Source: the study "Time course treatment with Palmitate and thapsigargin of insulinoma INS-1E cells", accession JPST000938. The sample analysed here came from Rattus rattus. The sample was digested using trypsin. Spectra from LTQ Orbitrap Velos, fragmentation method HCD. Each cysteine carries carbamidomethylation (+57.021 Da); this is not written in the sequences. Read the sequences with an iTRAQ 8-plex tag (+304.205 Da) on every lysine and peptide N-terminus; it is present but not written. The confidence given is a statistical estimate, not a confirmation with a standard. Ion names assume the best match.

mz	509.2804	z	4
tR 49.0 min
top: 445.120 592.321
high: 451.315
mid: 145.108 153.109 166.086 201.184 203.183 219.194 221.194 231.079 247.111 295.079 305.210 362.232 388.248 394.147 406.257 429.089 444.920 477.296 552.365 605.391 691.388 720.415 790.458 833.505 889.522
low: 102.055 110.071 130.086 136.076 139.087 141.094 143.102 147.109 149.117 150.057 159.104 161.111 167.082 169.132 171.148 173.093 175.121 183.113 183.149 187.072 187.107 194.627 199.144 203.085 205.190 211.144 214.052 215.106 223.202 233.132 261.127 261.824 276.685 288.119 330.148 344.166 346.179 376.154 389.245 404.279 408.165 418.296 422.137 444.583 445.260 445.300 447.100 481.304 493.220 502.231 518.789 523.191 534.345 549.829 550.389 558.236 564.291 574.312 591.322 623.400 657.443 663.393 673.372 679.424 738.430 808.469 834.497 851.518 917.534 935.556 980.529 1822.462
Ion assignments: b3+ 592.321, y1+ 451.315, b4+ 691.388, b5+ 790.458, y4-H2O+ 720.415, y2+ 552.365, y3-H2O+ 605.391, b1+ 406.257, tag ion 305.210, b2+ 477.296, y5-H2O+ 833.505, b6+ 889.522, internal VM[Oxidation]M[Oxidation] 394.147, y3+ 623.400, y4+ 738.430, internal VVM[Oxidation] 346.179, b3-H2O+ 574.312, internal M[Oxidation]M[Oxidation]LD 523.191, y2++ 276.685, internal DAT 288.119, a4+ 663.393, internal M[Oxidation]LD 376.154, y6-H2O+ 980.529, y2-H2O+ 534.345, y7-H2O++ 564.291, internal M[Oxidation]M[Oxidation]L 408.165, y5-H2O+ isotope 834.497, b4-H2O+ 673.372, y5+ 851.518
Best match: TADVVVM[Oxidation]M[Oxidation]LDATK [99%]
Modified residues: oxidation on M7 and oxidation on M8; Precursor error: -3.6 ppm; Matched intensity: 41%; Bond coverage: 11 of 12; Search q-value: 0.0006; Source protein: Developmentally-regulated GTP-binding protein 2 (Drg2, A6HF46); Residues: 139-151; Measured neutral mass: 2033.092 Da